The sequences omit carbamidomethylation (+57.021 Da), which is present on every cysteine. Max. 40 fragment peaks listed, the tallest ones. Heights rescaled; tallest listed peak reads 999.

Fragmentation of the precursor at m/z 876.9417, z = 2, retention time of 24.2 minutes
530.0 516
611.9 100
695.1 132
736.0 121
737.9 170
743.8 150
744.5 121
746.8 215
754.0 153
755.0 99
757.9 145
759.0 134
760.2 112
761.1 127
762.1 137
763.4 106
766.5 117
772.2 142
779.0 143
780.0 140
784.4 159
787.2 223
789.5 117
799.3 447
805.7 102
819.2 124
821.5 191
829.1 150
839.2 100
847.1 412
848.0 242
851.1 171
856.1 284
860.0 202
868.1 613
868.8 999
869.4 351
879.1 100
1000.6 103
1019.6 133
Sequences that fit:
* RGGVANGESGDVERPPR (90%)
Modified residues: none; Elemental formula: C70H117N27O26; Cleavages seen: 2 of 16; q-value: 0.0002; Source protein: RGG repeats nuclear RNA binding protein C (RGGC, Q9LVT8); Protein positions: 133-149; Protein's organism: Arabidopsis thaliana; Neutral mass: 1751.869 Da; Residues the ladder does not order: G2-D11, V12-R17
Fragment assignments:
530.0 516 unknown
611.9 100 unknown
695.1 132 unknown
736.0 121 unknown
737.9 170 unknown
743.8 150 unknown
744.5 121 unknown
746.8 215 unknown
754.0 153 unknown
755.0 99 unknown
757.9 145 unknown
759.0 134 unknown
760.2 112 unknown
761.1 127 unknown
762.1 137 unknown
763.4 106 unknown
766.5 117 unknown
772.2 142 unknown
779.0 143 unknown
780.0 140 unknown
784.4 159 unknown
787.2 223 unknown
789.5 117 unknown
799.3 447 y16^2
805.7 102 unknown
819.2 124 unknown
821.5 191 unknown
829.1 150 unknown
839.2 100 unknown
847.1 412 unknown
848.0 242 unknown
851.1 171 unknown
856.1 284 unknown
860.0 202 unknown
868.1 613 parent-H2O^2
868.8 999 unknown
869.4 351 unknown
879.1 100 unknown
1000.6 103 b11
1019.6 133 unknown

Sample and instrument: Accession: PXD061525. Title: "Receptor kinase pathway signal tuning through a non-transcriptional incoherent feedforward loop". Taxonomy: Arabidopsis thaliana. Conditions of this sample: treatment: mock; material: seedlings; time: 2 h treatment; extract: anti-GFP immunoprecipitate, MAKR5 gel band 60-100 kDa. Protein digestion was performed with trypsin. Instrument: Orbitrap Fusion. MS2 resolution: low (0.5 m/z tolerance).